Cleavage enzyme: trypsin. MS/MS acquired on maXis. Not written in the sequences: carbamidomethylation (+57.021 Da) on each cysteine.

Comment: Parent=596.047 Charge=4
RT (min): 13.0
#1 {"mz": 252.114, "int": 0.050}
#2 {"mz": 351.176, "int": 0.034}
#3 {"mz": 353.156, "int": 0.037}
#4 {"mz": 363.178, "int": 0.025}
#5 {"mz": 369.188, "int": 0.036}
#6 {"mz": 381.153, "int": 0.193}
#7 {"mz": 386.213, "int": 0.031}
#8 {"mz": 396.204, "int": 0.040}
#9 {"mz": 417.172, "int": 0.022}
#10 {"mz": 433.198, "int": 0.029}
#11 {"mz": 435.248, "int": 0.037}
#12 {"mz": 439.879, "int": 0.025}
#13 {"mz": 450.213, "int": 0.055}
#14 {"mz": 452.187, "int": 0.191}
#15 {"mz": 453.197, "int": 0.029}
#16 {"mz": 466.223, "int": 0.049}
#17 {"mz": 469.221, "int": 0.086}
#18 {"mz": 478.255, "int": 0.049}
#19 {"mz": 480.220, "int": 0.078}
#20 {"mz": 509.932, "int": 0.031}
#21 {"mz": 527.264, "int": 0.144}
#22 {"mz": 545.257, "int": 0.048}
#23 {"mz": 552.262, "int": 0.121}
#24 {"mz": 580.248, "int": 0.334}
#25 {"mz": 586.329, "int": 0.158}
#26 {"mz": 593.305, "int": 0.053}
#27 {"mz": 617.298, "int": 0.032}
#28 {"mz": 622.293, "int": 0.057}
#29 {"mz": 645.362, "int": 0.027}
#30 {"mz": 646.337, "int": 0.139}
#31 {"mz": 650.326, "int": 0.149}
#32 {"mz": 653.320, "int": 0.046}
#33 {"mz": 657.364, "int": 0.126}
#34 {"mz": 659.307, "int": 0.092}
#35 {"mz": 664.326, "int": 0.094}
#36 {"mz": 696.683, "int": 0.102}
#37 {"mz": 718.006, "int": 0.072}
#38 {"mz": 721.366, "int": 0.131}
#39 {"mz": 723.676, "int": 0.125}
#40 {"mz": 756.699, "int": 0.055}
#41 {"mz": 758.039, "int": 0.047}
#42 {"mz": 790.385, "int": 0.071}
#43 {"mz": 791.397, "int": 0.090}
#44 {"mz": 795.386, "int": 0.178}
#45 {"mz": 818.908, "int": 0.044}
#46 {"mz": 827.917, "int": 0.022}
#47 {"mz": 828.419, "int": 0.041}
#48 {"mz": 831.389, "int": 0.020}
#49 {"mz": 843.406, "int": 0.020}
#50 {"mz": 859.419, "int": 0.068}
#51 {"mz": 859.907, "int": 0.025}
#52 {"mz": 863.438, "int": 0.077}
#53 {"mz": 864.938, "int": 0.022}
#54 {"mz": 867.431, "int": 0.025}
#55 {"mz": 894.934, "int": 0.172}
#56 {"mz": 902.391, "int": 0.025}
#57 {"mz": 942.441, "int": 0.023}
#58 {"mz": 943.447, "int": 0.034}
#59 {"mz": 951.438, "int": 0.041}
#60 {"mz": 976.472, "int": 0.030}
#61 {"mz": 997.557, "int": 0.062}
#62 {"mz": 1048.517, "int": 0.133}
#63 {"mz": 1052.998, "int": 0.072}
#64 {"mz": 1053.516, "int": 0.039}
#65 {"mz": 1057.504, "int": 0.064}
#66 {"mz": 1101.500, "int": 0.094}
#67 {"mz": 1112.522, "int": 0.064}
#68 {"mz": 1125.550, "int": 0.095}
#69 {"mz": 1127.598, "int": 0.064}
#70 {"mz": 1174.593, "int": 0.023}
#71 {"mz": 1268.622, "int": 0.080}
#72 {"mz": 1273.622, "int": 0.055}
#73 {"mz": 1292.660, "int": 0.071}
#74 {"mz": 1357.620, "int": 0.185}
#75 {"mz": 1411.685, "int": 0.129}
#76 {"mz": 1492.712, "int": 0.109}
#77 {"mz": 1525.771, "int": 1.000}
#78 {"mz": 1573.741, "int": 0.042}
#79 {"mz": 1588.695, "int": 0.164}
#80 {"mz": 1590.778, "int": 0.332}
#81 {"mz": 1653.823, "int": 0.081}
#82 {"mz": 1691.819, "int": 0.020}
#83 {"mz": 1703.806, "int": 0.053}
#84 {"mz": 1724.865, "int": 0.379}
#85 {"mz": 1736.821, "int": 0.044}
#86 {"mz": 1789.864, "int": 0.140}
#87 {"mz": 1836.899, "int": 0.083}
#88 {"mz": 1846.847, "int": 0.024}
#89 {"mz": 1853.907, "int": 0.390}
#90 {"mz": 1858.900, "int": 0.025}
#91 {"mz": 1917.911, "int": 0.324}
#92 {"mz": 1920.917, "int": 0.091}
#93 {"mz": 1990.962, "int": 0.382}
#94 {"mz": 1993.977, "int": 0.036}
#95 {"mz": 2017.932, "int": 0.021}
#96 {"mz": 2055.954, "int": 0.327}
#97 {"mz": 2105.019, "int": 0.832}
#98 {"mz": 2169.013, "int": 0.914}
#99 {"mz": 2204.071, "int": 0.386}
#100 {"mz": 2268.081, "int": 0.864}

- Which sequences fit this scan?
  {"IVGGHEAQPHSRPYMASLQM(+15.99)R": 0.99}

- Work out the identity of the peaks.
  y3+ +QM(+15.99)R = 450.213, y5+ +SL = 650.326, y6+ +A = 721.366, y9+ +PYM = 1112.522, y10+ +R = 1268.622, y12+ +HS = 1492.712, y13++ +P = 795.386, y14++ +Q = 859.419, y15++ +A = 894.934, y16+ +E = 1917.911, y19+ +GGH = 2169.013, y19+++ = 723.676, y20+ +V = 2268.081, y20+++ = 756.699, b6+ = 593.305, y3-CH4SO+ = 386.213, y5-CH4SO+ = 586.329, y6-CH4SO+ = 657.364, y13-CH4SO+ = 1525.771, y14-CH4SO+ = 1653.823, y15-CH4SO+ = 1724.865, y16-CH4SO+ = 1853.907, y17-CH4SO+ = 1990.962, y19-CH4SO+ = 2105.019, y20-CH4SO+ = 2204.071, y20-H2O++ = 1125.550, b7-H2O+ = 646.337, VGGH internal = 351.176, QPH internal = 363.178, GGHE internal = 381.153, PHSR internal = 478.255